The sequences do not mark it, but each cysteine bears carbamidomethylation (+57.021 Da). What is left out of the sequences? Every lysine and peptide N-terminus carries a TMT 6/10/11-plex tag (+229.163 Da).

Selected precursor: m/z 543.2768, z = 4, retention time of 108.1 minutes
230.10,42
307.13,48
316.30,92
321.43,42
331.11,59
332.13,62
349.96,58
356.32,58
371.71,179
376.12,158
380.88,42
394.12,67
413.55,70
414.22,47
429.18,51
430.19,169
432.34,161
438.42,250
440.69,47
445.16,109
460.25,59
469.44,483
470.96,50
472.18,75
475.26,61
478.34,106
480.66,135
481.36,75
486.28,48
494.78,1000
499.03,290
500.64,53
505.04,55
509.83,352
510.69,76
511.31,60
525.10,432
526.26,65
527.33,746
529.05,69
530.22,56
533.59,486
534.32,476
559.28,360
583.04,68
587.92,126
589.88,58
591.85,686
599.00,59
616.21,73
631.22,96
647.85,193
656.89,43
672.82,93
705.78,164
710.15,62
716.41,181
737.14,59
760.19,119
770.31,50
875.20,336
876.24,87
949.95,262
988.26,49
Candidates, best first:
1. NWTEDIEGGISS(+79.97)PVK (high)
Modifications: phosphorylation on S12; Precursor error: +0.9 ppm; Explained intensity: 48%; Cleavages seen: 11 of 14; Order not shown by the fragments: N1-T3, S12-P13
Interpreted peaks: y1 376.12, y2 475.26, y7++ 499.03, y8++ 527.33, y9++ 591.85, y11++ 705.78, y12++ 770.31, b3 631.22, b4 760.19, b5 875.20, b6 988.26, b6++ 494.78, b7++ 559.28, b8++ 587.92, b9++ 616.21, b10++ 672.82, b11++ 716.41, y8-H3PO4++ 478.34, y11-H3PO4++ 656.89, b3++ or a1 316.30, b5 M+1 876.24

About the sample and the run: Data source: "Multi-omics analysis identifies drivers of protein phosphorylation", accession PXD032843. Origin (species): Mus musculus. Experimental condition: strain: Collaborative Cross strains (mixed in multiplex); material: liver; treatment: fasted 6 hours; extract: Fe-NTA phosphopeptide enrichment; multiplexed samples: male and female mice of 58 Collaborative Cross strains plus pooled reference. Peptides were generated by digestion with trypsin. Spectra were acquired by CID fragmentation. The fragment scans are low resolution (about ±0.5 m/z).